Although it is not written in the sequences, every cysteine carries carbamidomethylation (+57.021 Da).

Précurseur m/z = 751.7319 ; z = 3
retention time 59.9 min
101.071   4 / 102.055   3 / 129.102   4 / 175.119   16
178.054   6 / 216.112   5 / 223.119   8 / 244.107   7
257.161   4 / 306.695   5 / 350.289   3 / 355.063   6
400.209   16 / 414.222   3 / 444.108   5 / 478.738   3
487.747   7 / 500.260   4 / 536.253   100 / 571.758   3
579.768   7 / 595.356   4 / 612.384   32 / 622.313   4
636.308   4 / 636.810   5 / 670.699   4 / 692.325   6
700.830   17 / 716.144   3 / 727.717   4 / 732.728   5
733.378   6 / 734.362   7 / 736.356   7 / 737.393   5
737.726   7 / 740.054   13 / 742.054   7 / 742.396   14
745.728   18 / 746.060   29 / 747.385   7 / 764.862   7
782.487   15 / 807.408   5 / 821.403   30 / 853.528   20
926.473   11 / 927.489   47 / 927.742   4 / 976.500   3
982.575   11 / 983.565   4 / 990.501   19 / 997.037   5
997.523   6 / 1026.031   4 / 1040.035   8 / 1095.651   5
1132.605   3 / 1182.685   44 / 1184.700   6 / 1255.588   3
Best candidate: GWRPSSREDSLEAGLPLQVR
Confidence: secure
Chemical formula: C97H157N31O31
Theoretical neutral mass: 2252.1662 Da
Precursor mass error: +3.4 ppm
Bond coverage: 14 of 19
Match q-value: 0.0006
From protein: Chromogranin-A (CHGA, P10645)
Location: 393-412
Neutral mass: 2252.174 Da
Annotated peaks:
101.071   4 Q immonium / 102.055   3 E immonium / 129.102   4 n/a / 175.119   16 y1
178.054   6 n/a / 216.112   5 a2 / 223.119   8 n/a / 244.107   7 b2
257.161   4 y2-NH3 / 306.695   5 y5++ / 350.289   3 n/a / 355.063   6 n/a
400.209   16 b3 / 414.222   3 b7++ / 444.108   5 n/a / 478.738   3 b8++
487.747   7 n/a / 500.260   4 n/a / 536.253   100 b9++ / 571.758   3 n/a
579.768   7 b10++ / 595.356   4 y5-NH3 / 612.384   32 y5 / 622.313   4 n/a
636.308   4 b11++ / 636.810   5 b11++ M+1 / 670.699   4 y18+++ / 692.325   6 b12-NH3++
700.830   17 b12++ / 716.144   3 n/a / 727.717   4 n/a / 732.728   5 n/a
733.378   6 n/a / 734.362   7 n/a / 736.356   7 b13++ / 737.393   5 n/a
737.726   7 n/a / 740.054   13 n/a / 742.054   7 n/a / 742.396   14 n/a
745.728   18 precursor-H2O+++ / 746.060   29 precursor-NH3+++ / 747.385   7 n/a / 764.862   7 b14++
782.487   15 y7 / 807.408   5 n/a / 821.403   30 b15++ / 853.528   20 y8
926.473   11 b17++ / 927.489   47 y17++ / 927.742   4 n/a / 976.500   3 n/a
982.575   11 y9 / 983.565   4 n/a / 990.501   19 b18++ / 997.037   5 y18-NH3++
997.523   6 n/a / 1026.031   4 n/a / 1040.035   8 b19++ / 1095.651   5 y10
1132.605   3 n/a / 1182.685   44 y11 / 1184.700   6 n/a / 1255.588   3 n/a

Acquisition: Species: Homo sapiens. Conditions of this sample: genotype: CPE knockout. No protease digestion was performed before the peptides were measured. Acquired on Orbitrap Exploris 480.